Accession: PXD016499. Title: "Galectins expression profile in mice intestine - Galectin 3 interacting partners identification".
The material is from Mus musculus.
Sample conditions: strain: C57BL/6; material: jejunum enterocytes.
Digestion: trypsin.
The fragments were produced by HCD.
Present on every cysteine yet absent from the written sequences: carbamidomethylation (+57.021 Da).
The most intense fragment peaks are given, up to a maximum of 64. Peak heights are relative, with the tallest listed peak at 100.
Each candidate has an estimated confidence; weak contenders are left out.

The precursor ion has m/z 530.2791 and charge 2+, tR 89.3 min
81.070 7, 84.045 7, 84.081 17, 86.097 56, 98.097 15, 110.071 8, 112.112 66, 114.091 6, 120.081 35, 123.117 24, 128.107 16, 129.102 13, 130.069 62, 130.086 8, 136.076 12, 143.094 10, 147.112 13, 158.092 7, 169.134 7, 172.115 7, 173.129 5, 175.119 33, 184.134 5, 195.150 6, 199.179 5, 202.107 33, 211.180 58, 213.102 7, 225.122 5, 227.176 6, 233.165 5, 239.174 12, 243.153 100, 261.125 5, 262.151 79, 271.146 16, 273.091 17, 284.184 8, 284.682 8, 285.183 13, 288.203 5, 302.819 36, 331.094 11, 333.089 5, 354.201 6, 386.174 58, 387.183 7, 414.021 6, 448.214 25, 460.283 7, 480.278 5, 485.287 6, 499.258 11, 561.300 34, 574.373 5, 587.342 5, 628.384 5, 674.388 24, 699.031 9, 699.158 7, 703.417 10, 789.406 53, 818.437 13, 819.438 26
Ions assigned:
86.097 → Imm-L/I
112.112 → a1+
158.092 → y1-NH3+
175.119 → y1+
199.179 → LL-CO internal
227.176 → LL internal
243.153 → a2+
262.151 → y2+
271.146 → b2+
386.174 → b3+
448.214 → y4+
499.258 → b4+
561.300 → y5+
674.388 → y6+
789.406 → y7+
Putative IDs:
1. (+26)-LMDLLADSR, 85%
Modified residues: an acetaldehyde adduct on the N-terminus | Mass error: +0.6 ppm | Intensity explained: 48% | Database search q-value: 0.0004 | Protein match: General vesicular transport factor p115 (Uso1, Q9Z1Z0) | Position in protein: 171-179 | Taxon: Mus musculus